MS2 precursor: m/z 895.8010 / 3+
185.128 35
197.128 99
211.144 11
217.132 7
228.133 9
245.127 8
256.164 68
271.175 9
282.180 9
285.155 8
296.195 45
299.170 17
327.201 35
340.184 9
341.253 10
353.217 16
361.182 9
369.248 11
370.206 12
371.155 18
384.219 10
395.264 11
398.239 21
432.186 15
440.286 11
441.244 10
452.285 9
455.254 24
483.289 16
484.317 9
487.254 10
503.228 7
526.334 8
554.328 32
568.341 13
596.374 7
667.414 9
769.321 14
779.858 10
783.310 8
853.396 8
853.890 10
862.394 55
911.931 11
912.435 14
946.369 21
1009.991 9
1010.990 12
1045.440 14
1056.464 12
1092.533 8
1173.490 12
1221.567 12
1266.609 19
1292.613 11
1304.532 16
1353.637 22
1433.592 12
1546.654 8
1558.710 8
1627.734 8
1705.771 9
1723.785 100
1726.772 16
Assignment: AIAIAAGVPVVPGTDSPISSLHEAHEF
Chance of being right: 0.99
Alternatives: none found
Modified residues: none; Calculated mass: 2684.3810 Da; Explained intensity: 54%; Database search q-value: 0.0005; Precursor neutral mass: 2684.381 Da
Marked peaks:
185.128 → b2
228.133 → int. AGV
256.164 → b3
296.195 → int. VPV
299.170 → int. AAGV
327.201 → int. AIAA
341.253 → a4
353.217 → int. GVPV
369.248 → b4
371.155 → int. PGTD
395.264 → int. VPVV
432.186 → y3
440.286 → b5
503.228 → y4
568.341 → b7
667.414 → b8
769.321 → y6
853.396 → y16-H2O++
853.890 → y16-H2O++ isotope
862.394 → y16++
911.931 → y17++
912.435 → y17++ isotope
1009.991 → y19++
1056.464 → y9
1266.609 → y11
1353.637 → y12
1705.771 → y16-H2O
1723.785 → y16

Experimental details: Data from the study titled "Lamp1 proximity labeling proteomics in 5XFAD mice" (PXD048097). This sample is of Mus musculus origin. The sample: treatment: proximity labeling with Lamp1 bait. Proteolysis was carried out with trypsin. Setup: Q Exactive, HCD.